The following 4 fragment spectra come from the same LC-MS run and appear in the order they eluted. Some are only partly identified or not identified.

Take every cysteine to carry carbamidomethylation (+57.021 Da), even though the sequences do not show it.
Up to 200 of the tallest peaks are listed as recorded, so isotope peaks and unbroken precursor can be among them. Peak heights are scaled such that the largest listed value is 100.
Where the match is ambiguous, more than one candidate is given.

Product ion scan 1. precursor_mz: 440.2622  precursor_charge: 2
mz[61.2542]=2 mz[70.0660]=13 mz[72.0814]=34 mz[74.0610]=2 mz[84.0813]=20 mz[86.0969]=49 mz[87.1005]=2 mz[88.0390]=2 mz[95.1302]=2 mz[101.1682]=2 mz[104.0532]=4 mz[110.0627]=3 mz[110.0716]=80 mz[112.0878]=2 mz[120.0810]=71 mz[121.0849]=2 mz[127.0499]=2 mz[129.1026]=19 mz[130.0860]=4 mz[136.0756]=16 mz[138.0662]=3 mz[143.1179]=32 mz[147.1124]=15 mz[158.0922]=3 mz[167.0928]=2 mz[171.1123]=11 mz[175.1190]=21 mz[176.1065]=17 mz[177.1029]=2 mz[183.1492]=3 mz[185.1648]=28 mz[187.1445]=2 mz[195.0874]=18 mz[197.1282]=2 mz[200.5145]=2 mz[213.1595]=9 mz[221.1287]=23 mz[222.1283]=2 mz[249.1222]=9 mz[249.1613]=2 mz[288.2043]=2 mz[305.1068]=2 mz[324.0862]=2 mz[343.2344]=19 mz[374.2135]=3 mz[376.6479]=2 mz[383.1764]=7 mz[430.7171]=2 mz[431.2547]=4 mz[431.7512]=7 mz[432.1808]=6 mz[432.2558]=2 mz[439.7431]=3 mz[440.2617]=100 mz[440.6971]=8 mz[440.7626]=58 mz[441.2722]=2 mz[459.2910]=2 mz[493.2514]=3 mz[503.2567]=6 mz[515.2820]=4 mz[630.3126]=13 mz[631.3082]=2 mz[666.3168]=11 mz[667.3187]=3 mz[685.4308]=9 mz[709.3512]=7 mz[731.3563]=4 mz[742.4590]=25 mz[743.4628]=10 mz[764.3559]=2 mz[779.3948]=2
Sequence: HGANILVR (tentative, 50%); else another sequence or form (tentative, 50%)
Precursor neutral mass: 878.510 Da
Annotated peaks:
| m/z | ion |
|---|---|
| 72.0814 | imm V |
| 86.0969 | imm L/I |
| 87.1005 | imm L/I isotope |
| 110.0716 | imm H |
| 112.0878 | imm R-NH3 |
| 158.0922 | y1-NH3+ |
| 167.0928 | a2+ |
| 175.1190 | y1+ |
| 195.0874 | b2+ |
| 431.2547 | precursor-H2O++ |
| 431.7512 | precursor-NH3++ |
| 432.2558 | precursor-NH3++ isotope |
| 440.2617 | precursor++ |
| 440.7626 | precursor++ isotope |
| 493.2514 | b5+ |
| 685.4308 | y6+ |
| 742.4590 | y7+ |
| 743.4628 | y7+ isotope |

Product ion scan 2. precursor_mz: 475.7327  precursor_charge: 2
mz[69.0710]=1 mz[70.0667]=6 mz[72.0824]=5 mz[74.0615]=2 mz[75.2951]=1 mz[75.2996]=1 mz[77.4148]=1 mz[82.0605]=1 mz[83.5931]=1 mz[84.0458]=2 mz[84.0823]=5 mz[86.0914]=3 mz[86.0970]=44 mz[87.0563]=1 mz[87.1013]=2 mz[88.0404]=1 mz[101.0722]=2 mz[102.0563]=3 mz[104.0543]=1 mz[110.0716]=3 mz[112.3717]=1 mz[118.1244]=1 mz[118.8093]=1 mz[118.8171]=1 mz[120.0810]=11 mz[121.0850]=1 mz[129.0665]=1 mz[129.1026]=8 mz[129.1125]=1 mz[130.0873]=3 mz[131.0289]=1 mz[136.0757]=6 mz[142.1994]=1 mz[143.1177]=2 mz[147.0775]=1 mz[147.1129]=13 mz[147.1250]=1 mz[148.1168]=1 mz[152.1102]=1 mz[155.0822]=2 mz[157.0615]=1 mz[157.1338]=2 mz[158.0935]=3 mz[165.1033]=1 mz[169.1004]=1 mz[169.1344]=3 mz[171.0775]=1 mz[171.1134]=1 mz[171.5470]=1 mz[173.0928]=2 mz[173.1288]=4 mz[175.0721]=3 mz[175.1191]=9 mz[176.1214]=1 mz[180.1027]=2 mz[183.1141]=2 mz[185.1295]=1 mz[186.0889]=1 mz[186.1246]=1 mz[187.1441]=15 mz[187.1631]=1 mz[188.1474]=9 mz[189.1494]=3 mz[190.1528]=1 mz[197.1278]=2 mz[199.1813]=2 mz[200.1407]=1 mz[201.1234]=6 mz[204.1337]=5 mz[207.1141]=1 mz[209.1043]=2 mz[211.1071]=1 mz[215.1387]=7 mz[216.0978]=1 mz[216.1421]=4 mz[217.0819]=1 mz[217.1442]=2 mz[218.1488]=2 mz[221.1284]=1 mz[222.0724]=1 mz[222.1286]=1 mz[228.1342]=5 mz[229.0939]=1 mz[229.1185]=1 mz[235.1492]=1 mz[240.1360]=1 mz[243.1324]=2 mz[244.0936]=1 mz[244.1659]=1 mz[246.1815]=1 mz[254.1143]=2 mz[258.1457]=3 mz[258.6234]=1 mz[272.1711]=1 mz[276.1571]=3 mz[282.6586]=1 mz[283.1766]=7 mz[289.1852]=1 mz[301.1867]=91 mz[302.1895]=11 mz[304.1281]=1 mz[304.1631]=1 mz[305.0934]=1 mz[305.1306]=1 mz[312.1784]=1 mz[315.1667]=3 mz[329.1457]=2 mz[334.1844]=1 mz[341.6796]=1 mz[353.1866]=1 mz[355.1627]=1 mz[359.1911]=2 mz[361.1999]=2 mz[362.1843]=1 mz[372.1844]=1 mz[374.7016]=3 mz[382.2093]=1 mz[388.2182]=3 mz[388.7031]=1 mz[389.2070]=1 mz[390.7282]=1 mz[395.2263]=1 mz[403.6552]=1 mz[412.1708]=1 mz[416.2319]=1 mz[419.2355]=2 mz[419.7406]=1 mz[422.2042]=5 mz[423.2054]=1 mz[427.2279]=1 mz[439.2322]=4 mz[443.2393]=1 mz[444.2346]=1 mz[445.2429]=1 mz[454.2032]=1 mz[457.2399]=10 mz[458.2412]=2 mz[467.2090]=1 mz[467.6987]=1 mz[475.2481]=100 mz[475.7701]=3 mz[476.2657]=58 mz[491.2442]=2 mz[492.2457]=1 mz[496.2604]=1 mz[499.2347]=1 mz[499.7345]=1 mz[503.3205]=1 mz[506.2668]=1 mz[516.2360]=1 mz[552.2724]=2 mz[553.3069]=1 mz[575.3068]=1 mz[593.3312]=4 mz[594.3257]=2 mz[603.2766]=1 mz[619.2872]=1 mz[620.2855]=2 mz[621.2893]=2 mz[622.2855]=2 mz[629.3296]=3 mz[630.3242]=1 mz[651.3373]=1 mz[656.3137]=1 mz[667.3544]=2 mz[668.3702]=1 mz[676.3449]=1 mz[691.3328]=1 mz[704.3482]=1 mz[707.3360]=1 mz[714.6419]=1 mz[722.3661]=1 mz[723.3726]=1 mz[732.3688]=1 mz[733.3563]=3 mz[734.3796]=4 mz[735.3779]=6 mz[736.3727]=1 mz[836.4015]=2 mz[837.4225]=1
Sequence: unknown
Precursor neutral mass: 949.451 Da

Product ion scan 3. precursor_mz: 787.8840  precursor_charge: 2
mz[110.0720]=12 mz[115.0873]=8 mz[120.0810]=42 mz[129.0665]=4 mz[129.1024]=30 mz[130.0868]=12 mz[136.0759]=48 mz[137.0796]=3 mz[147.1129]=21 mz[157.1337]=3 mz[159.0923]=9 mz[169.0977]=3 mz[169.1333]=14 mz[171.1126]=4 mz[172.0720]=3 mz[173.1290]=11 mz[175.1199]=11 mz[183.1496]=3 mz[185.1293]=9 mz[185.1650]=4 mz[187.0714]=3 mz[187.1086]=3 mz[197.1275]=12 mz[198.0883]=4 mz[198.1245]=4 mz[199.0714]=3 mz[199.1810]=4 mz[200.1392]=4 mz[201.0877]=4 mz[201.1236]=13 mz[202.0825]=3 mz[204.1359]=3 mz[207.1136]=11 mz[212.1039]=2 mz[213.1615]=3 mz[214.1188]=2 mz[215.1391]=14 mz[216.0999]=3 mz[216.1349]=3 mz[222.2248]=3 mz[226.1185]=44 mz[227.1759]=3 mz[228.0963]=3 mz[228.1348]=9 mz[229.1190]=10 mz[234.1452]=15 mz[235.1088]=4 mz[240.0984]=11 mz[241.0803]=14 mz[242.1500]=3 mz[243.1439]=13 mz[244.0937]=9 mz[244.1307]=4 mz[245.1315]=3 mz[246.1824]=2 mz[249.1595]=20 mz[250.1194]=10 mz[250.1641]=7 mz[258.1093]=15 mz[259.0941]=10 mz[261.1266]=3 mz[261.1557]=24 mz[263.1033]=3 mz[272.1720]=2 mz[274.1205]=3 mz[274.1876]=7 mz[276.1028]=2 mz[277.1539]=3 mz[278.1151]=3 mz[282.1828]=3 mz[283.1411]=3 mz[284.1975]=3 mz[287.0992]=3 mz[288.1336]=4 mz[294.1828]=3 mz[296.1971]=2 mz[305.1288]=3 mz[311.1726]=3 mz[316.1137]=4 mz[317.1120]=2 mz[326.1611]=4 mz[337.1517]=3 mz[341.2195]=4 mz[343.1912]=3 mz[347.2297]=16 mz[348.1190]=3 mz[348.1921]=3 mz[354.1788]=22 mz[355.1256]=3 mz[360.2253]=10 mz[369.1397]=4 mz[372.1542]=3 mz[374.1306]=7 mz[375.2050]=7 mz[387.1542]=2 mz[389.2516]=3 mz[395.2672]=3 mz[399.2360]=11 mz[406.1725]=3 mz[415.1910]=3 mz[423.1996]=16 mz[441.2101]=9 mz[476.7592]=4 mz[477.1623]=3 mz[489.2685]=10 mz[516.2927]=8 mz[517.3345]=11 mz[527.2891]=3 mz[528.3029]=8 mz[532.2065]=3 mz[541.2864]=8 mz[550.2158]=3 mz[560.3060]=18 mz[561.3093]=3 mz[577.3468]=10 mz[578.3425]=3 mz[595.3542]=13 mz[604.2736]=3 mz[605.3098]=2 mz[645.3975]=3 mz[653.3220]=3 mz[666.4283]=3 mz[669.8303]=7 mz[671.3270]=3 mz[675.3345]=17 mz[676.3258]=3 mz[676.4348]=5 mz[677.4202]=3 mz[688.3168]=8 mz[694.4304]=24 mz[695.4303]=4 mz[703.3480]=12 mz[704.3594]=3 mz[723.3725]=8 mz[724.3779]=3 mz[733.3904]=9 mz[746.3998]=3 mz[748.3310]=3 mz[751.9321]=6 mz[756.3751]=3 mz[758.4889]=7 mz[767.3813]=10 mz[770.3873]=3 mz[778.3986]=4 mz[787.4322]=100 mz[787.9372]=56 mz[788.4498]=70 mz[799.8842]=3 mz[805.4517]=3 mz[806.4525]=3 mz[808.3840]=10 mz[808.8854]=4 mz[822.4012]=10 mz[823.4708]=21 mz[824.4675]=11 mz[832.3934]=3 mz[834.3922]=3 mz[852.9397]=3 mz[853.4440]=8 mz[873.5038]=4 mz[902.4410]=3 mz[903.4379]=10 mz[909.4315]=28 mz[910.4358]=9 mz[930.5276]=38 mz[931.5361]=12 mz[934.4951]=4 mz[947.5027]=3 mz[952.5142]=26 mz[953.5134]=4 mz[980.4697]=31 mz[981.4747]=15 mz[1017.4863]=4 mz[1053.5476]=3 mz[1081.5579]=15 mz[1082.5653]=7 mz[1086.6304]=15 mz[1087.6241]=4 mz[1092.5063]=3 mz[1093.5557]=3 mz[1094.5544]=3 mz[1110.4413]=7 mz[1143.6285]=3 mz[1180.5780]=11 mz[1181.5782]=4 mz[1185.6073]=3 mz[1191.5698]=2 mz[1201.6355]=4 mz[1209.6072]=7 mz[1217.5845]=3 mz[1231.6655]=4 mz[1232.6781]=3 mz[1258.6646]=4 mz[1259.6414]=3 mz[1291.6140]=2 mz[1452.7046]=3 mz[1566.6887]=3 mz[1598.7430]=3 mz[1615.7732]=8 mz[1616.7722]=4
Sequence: DSNGDGVGDLQGIISK (good, 90%)
Share of listed intensity explained: 11%
Bond coverage: 9 of 15
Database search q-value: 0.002
Organism: Psylliodes chrysocephalus
Precursor neutral mass: 1573.753 Da
Annotated peaks:
| m/z | ion |
|---|---|
| 129.1024 | y1-H2O+ |
| 130.0868 | y1-NH3+ |
| 147.1129 | y1+ |
| 216.1349 | y2-H2O+ |
| 234.1452 | y2+ |
| 317.1120 | b3+ |
| 347.2297 | y3+ |
| 374.1306 | b4+ |
| 517.3345 | y5+ |
| 645.3975 | y6+ |
| 873.5038 | y8+ |
| 930.5276 | y9+ |
| 931.5361 | y9+ isotope |
| 1201.6355 | y12+ |
| 1258.6646 | y13+ |

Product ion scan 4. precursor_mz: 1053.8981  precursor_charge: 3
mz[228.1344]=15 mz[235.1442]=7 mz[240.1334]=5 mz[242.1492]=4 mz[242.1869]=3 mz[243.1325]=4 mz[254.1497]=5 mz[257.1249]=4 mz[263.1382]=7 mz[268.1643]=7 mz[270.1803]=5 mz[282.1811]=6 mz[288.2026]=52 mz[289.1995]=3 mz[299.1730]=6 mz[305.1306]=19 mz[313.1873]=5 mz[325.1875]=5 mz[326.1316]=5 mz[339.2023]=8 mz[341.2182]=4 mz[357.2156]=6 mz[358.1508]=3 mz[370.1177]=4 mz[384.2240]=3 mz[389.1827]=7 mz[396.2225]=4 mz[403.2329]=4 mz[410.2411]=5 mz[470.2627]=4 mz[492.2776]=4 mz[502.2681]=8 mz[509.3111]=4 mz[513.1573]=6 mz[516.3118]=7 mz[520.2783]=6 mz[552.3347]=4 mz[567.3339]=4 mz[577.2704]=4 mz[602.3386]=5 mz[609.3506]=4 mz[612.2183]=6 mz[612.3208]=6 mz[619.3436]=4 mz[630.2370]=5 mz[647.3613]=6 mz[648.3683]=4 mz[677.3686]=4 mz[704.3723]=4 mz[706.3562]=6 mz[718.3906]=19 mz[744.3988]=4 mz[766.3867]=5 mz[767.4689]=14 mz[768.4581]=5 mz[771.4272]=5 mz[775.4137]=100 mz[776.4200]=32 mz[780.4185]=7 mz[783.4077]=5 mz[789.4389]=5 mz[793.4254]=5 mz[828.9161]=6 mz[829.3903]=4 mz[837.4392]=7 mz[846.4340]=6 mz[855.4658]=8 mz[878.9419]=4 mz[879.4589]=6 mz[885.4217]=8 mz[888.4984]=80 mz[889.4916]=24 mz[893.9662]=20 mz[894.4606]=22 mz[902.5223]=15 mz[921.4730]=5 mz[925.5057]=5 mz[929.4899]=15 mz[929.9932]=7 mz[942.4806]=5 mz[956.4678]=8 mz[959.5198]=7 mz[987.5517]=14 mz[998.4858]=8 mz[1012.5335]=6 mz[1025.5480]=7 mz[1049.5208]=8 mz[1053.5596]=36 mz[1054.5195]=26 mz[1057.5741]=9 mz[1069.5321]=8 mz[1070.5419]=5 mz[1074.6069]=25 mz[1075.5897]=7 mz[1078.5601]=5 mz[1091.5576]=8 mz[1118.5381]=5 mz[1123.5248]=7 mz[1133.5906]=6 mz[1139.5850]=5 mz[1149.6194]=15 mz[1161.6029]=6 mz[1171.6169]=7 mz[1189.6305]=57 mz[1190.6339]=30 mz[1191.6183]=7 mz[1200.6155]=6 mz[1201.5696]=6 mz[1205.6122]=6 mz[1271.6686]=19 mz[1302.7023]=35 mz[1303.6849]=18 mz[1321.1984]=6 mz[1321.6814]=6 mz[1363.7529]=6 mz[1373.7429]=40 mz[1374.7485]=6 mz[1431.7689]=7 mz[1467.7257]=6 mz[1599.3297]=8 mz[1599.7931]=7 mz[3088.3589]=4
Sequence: YVGSIVGLIGKDPMENLAIDSVLGAMLDIR (firm, 99%)
Share of listed intensity explained: 56%
Bond coverage: 19 of 29
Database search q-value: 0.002
Organism: Psylliodes chrysocephalus
Precursor neutral mass: 3158.672 Da
Annotated peaks:
| m/z | ion |
|---|---|
| 228.1344 | int. NL |
| 235.1442 | a2+ |
| 242.1492 | int. LGA |
| 263.1382 | b2+ |
| 270.1803 | int. IVG |
| 288.2026 | y2+ |
| 299.1730 | int. NLA |
| 341.2182 | int. GLIG |
| 357.2156 | int. VGSI |
| 389.1827 | b4-H2O+ |
| 403.2329 | y3+ |
| 492.2776 | a5+ |
| 502.2681 | b5-H2O+ |
| 516.3118 | y4+ |
| 520.2783 | b5+ |
| 619.3436 | b6+ |
| 647.3613 | y5+ |
| 648.3683 | y5+ isotope |
| 718.3906 | y6+ |
| 771.4272 | b8-H2O+ |
| 775.4137 | y7+ |
| 776.4200 | y7+ isotope |
| 780.4185 | b15++ |
| 789.4389 | b8+ |
| 828.9161 | b16-NH3++ |
| 837.4392 | b16++ |
| 888.4984 | y8+ |
| 893.9662 | b17++ |
| 894.4606 | b17++ isotope |
| 902.5223 | b9+ |
| 929.4899 | b18++ |
| 929.9932 | b18++ isotope |
| 987.5517 | y9+ |
| 1057.5741 | y10-NH3+ |
| 1074.6069 | y10+ |
| 1078.5601 | b21-NH3++ |
| 1171.6169 | y11-H2O+ |
| 1189.6305 | y11+ |
| 1190.6339 | y11+ isotope |
| 1302.7023 | y12+ |
| 1373.7429 | y13+ |
| 1374.7485 | y13+ isotope |

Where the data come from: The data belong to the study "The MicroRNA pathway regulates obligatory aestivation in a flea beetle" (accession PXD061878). Organism of origin: Psylliodes chrysocephalus. Conditions of this sample: material: whole body, adult females (pool of 4). Protease for the digest: trypsin. How were the spectra acquired? On Q Exactive, using HCD.